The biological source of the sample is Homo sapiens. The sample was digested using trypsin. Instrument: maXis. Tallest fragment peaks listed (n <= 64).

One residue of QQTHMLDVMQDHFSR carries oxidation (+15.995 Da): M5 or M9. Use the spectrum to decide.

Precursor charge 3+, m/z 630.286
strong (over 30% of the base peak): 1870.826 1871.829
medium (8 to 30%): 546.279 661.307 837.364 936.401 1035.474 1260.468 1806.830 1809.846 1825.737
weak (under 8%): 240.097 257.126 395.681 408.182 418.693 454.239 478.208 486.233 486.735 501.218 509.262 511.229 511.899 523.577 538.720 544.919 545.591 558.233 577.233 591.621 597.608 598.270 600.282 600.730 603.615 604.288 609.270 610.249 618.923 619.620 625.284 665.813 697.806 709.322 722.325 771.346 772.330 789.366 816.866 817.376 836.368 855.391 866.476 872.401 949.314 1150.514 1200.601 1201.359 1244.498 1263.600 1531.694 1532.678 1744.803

For y7 at 936.401, y8 at 1035.474 and y9 at 1150.514, M9 gives a match and placement on M5 gives none. QQTHMLDVM(ox)QDHFSR, with M9 as the site.

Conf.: 0.99
Fragment ions:
b2-NH3: 240.097
b2: 257.126
b7-H2O²⁺: 418.693
b4-NH3: 478.208
y12³⁺: 511.229
y13³⁺: 544.919
y4: 546.279
y5: 661.307
y11-CH4SO²⁺: 665.813
y11²⁺: 697.806
b6-NH3: 722.325
y6-H2O: 771.346
y6-NH3: 772.330
y6: 789.366
y13²⁺: 816.866
b7-H2O: 836.368
b7-NH3: 837.364
y7-CH4SO: 872.401
y7: 936.401
y8: 1035.474
y9: 1150.514
y10: 1263.600
y12: 1531.694